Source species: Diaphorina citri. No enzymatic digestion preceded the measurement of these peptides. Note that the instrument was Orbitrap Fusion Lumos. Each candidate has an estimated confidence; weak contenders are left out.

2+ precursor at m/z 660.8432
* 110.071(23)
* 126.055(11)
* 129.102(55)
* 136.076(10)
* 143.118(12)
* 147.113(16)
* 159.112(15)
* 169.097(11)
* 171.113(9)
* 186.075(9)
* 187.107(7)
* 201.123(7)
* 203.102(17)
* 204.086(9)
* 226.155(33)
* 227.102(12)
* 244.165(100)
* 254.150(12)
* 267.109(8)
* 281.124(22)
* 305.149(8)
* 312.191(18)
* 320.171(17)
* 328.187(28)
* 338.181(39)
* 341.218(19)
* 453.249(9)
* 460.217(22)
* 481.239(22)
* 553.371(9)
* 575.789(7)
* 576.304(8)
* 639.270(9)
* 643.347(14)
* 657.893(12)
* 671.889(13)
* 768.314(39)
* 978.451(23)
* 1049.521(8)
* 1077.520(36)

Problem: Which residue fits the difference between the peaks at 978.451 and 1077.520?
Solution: Here the gap is 99.069, a match for valine (V) with its residue mass of 99.068.

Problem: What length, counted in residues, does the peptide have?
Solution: 12 amino acid residues.

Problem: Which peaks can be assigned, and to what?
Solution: y1 +K = 147.113; y2 +P = 244.165; y5 +PLV = 553.371; y10²⁺ = 575.789; b2 +GL = 171.113; b6 = 639.270; b7 +E = 768.314; b9 +PL = 978.451; b10 +V = 1077.520; y1-H2O = 129.102; y2-H2O = 226.155; a2 = 143.118; a10 = 1049.521; H immonium = 110.071

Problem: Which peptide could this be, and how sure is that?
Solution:
#1 GLSDEHEPLVPK (confidence 99%)